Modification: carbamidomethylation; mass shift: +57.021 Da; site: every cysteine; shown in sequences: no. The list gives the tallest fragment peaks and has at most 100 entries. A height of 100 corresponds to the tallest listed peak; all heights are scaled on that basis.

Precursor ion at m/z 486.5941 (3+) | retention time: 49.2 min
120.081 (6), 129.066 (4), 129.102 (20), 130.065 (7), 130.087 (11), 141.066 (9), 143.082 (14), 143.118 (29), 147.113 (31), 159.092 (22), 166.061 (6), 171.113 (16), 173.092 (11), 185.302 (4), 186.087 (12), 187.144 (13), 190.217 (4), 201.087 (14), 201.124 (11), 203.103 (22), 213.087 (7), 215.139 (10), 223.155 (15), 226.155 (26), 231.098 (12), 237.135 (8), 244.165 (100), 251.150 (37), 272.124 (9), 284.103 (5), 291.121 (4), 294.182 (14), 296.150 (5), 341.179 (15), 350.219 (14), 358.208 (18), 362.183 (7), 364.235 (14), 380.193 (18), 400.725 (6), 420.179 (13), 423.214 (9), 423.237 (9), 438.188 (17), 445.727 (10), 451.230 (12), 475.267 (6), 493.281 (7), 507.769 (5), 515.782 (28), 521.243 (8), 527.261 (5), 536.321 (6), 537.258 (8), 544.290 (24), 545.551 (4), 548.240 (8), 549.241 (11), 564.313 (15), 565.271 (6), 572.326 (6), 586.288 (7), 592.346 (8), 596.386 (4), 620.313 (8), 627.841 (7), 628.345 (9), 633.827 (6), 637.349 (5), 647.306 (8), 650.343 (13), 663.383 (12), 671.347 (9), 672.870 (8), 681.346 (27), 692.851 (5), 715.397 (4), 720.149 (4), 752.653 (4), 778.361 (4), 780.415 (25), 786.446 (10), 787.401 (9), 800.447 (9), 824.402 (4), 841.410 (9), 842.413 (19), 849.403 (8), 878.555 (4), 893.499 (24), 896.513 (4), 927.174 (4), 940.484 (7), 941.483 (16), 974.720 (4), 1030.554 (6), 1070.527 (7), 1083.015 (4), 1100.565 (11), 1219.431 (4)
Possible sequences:
  [Carbamyl]-AAELHLVHWNPK (confidence 0.99)
Mass error: +2.0 ppm
Cleavages seen: 10 of 11
Observed mass: 1456.760 Da
Order taken from the database: A1-A2
Identified fragments: 129.102 = y1-H2O, 130.087 = y1-NH3, 147.113 = y1, 159.092 = immonium W, 186.087 = b2, 226.155 = y2-H2O, 244.165 = y2, 341.179 = y5++, 350.219 = internal HLV, 358.208 = y3, 362.183 = internal ELH-H2O, 364.235 = internal LHL, 380.193 = internal ELH, 423.214 = internal VHW, 438.188 = internal HWN, 451.230 = internal AELH, 493.281 = internal ELHL, 515.782 = y8++, 527.261 = y4-NH3, 537.258 = internal VHWN, 544.290 = y4, 565.271 = b5, 572.326 = y9++, 627.841 = y10-H2O++, 628.345 = y10-H2O++ isotope, 681.346 = y5, 780.415 = y6, 893.499 = y7, 1030.554 = y8, 1100.565 = b9

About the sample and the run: In terms of species, the sample is from Homo sapiens. Sample conditions: clinical group: histologically normal; time: adult; material: esophagus; extract: basic reversed-phase peptide fractionation; method: basic reversed-phase fractionation, LTQ Orbitrap Elite; fraction: 16. The fragmentation method was HCD.